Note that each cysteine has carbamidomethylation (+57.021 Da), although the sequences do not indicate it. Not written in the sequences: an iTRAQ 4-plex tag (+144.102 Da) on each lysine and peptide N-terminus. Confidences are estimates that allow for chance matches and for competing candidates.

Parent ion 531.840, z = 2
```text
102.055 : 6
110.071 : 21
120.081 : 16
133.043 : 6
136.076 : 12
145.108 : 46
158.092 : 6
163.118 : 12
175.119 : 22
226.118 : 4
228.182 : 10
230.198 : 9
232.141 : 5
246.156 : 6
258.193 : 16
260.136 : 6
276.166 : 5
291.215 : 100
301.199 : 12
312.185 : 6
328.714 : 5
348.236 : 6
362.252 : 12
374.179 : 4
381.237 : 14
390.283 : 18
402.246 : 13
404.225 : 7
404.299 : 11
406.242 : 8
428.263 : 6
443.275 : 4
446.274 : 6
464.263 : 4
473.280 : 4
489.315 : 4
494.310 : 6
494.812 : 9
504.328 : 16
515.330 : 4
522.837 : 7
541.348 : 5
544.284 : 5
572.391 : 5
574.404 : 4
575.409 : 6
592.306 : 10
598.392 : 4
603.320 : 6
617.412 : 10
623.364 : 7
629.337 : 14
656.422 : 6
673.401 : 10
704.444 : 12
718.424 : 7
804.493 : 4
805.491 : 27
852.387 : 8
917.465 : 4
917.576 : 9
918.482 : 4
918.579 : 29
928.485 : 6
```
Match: LTSLNVK [0.99]
PTMs: only the fixed ones | Cleavages seen: 6 of 6 | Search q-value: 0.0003 | Residues the ladder does not order: none
Assigned peaks:
```text
102.055 : 6 unknown
110.071 : 21 unknown
120.081 : 16 unknown
133.043 : 6 unknown
136.076 : 12 unknown
145.108 : 46 intact tag
158.092 : 6 unknown
163.118 : 12 unknown
175.119 : 22 unknown
226.118 : 4 unknown
228.182 : 10 unknown
230.198 : 9 a1
232.141 : 5 unknown
246.156 : 6 unknown
258.193 : 16 b1
260.136 : 6 unknown
276.166 : 5 unknown
291.215 : 100 y1
301.199 : 12 unknown
312.185 : 6 unknown
328.714 : 5 unknown
348.236 : 6 unknown
362.252 : 12 unknown
374.179 : 4 unknown
381.237 : 14 unknown
390.283 : 18 y2
402.246 : 13 unknown
404.225 : 7 unknown
404.299 : 11 unknown
406.242 : 8 unknown
428.263 : 6 b3-H2O
443.275 : 4 unknown
446.274 : 6 b3
464.263 : 4 unknown
473.280 : 4 unknown
489.315 : 4 unknown
494.310 : 6 unknown
494.812 : 9 unknown
504.328 : 16 y3
515.330 : 4 unknown
522.837 : 7 precursor-H2O++
541.348 : 5 b4-H2O
544.284 : 5 unknown
572.391 : 5 unknown
574.404 : 4 unknown
575.409 : 6 unknown
592.306 : 10 unknown
598.392 : 4 unknown
603.320 : 6 unknown
617.412 : 10 y4
623.364 : 7 unknown
629.337 : 14 unknown
656.422 : 6 unknown
673.401 : 10 b5
704.444 : 12 y5
718.424 : 7 unknown
804.493 : 4 unknown
805.491 : 27 y6
852.387 : 8 unknown
917.465 : 4 unknown
917.576 : 9 unknown
918.482 : 4 unknown
918.579 : 29 unknown
928.485 : 6 unknown
```

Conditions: The sample material stems from Mus musculus. The sample: material: sperm; itraq mix: Cmtm4 knockout and wild type. Protein digestion was performed with trypsin. Instrument for these spectra: Q Exactive.